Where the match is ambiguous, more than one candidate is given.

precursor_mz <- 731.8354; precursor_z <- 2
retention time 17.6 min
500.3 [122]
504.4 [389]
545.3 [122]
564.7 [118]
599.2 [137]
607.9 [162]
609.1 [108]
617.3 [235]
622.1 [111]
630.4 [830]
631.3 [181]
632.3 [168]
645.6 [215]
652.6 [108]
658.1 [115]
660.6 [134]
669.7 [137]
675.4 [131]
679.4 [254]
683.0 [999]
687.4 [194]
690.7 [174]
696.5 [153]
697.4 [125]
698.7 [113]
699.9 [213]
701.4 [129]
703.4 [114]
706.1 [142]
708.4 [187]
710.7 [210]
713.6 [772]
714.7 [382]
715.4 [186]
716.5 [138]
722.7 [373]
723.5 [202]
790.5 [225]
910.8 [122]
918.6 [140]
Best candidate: TADGSLQSASSEGSR[Label:13C(6)15N(4)]
Conf.: 75%
Competing matches: none of these (25%)
Measured neutral mass: 1461.656 Da
Marked peaks: 545.3 y5 or b6 | 703.4 y7 | 722.7 precursor-H2O++ | 790.5 y8 | 918.6 y9 or b10

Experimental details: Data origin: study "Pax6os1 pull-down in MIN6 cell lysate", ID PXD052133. Sample from Mus musculus. Recorded for this sample: strain: MIN6; material: cell lysate; treatment: RNA pull-down; bait: Pax6os1 (heavy) mixed with Slc16a1 3' UTR control (light). Proteolytic enzyme: trypsin. Spectra were acquired by CID fragmentation; the instrument was Orbitrap Fusion. The fragment scans are low resolution (about ±0.5 m/z).